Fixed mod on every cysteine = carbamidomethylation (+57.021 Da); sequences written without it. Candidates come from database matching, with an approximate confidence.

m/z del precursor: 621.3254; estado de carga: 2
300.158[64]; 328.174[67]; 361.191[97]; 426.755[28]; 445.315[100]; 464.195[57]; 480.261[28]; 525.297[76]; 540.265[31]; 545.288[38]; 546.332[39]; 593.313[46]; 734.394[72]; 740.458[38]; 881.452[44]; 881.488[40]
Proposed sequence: FVNFCEGKLK
Confidence: 90%
Mods: only the fixed ones | Elemental formula: C57H88N14O15S | Monoisotopic mass: 1240.6274 Da | Explained intensity: 36% | Cleavages seen: 3 of 9 | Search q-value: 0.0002 | Observed mass: 1240.636 Da | Residues the ladder does not order: F1-N3, C5-E6, G7-K10
Explained peaks: b(3)+ at 361.191 | y(4)+ at 445.315 | y(6)+ at 734.394 | y(7)+ at 881.452

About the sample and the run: The sample analysed here came from Hordeum vulgare. Sample conditions: strain: Morex. Cleavage enzyme: trypsin. Measured on maXis.